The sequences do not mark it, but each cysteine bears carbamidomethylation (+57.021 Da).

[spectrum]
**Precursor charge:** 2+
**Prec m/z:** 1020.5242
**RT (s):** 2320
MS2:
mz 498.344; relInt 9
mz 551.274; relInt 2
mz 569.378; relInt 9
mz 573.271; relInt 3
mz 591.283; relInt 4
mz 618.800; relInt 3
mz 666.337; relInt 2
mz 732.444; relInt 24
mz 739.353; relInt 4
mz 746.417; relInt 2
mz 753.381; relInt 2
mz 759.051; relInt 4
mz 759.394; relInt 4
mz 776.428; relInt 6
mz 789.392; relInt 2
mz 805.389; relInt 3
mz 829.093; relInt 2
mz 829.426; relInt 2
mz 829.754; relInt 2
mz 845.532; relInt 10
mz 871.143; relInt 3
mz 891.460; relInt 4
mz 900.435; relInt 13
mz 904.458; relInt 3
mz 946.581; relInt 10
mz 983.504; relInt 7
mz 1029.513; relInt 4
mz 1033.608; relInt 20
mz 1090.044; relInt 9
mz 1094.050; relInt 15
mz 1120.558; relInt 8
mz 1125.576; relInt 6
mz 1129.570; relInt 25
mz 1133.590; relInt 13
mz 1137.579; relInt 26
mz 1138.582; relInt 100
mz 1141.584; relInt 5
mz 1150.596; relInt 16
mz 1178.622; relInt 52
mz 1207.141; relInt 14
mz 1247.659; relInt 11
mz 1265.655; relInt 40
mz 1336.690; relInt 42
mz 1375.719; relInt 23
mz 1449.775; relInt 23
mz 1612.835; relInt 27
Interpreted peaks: b5-18 (573.271), b5 (591.283), y8 (746.417), y12 (1178.622), y13 (1265.655), y14 (1336.690), y15 (1449.775), y16 (1612.835)
Best candidate: EGQIYLASPYTAAASALTGR
Estimated confidence: 90%
Mods: none | Molecular formula: C90H142N24O30 | Precursor error: +0.7 ppm | Matched intensity: 31% | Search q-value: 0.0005 | Observed mass: 2039.034 Da | Order not shown by the fragments: E1-I4, P9-A12, A13-R20

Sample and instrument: The sample is from Arabidopsis thaliana. In vivo substrate trapping of the chloroplast chaperone CLPC1 in Arabidopsis thaliana. Rosette leaf extracts from plants expressing STREPII-tagged CLPC1 wild type or a Walker B trap mutant were affinity purified and analysed by gel-slice LC-MS/MS to find enriched interactors. Strep-Tactin XT affinity purification, SDS-PAGE, 6 gel slices per lane, in-gel trypsin digestion, nanoLC C18 100 min gradient, Q Exactive data-dependent MS/MS. Experimental condition: material: rosette leaf, StrepTactin affinity eluate. The protein sample was treated with trypsin for digestion. The instrument used was Q Exactive.